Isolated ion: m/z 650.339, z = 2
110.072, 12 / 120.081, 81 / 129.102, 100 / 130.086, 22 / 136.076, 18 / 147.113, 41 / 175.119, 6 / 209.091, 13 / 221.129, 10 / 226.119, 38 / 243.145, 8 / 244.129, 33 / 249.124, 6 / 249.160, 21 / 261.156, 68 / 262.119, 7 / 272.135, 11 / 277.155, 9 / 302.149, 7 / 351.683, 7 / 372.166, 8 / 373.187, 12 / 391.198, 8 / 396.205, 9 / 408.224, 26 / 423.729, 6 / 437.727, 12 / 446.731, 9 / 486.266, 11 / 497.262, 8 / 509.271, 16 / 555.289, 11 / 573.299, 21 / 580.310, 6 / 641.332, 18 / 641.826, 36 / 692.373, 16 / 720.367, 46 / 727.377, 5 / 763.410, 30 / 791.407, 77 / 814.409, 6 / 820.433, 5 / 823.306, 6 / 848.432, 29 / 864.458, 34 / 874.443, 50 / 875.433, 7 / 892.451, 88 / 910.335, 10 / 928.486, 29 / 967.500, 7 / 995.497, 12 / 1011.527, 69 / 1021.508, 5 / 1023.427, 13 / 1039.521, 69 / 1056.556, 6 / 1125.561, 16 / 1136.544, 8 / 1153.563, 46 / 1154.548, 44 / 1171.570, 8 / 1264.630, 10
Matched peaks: 120.08 is immonium F, 129.10 is y1-H2O, 130.09 is y1-NH3, 147.11 is y1, 221.13 is internal-TF-CO, 243.15 is y2-H2O, 244.13 is y2-NH3, 249.12 is internal-TF, 261.16 is y2, 262.12 is internal-FN, 272.14 is b2, 351.68 is b6-H2O^2, 373.19 is b3, 391.20 is y3-NH3, 396.21 is b7^2, 408.22 is y3, 437.73 is b8-H2O^2, 446.73 is b8^2, 486.27 is b4, 509.27 is y4, 555.29 is b5-H2O, 573.30 is b5, 580.31 is y5, 641.33 is prec-H2O^2, 641.83 is prec-NH3^2, 692.37 is a6, 720.37 is b6, 727.38 is y6, 763.41 is a7, 791.41 is b7, 814.41 is y7, 864.46 is a8, 874.44 is b8-H2O, 875.43 is b8-NH3, 892.45 is b8, 1011.53 is a9, 1021.51 is b9-H2O, 1039.52 is b9, 1125.56 is y10-H2O, 1136.54 is b10-NH3, 1153.56 is b10
Interpretation: RDTLSFATFNK (very high)
Mods: none
Molecular formula: C58H90N16O18
Matched intensity: 78%
Bond coverage: 9 of 10
From protein: Uncharacterized protein (SMACR_01351, A0A8S8ZR45)
Location: 163-173
Species: Sordaria macrospora
Termini: one end was not made by the enzyme

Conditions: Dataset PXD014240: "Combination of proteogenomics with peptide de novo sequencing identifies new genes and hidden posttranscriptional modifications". Sample species: Sordaria macrospora. Experimental condition: strain: R19027 (wild type); genotype: wild type; genome: PRJNA391581; material: mycelium; time: 7 days; medium: BMM liquid medium; method: trypsin digestion, pH 8. Protein digestion was performed with trypsin.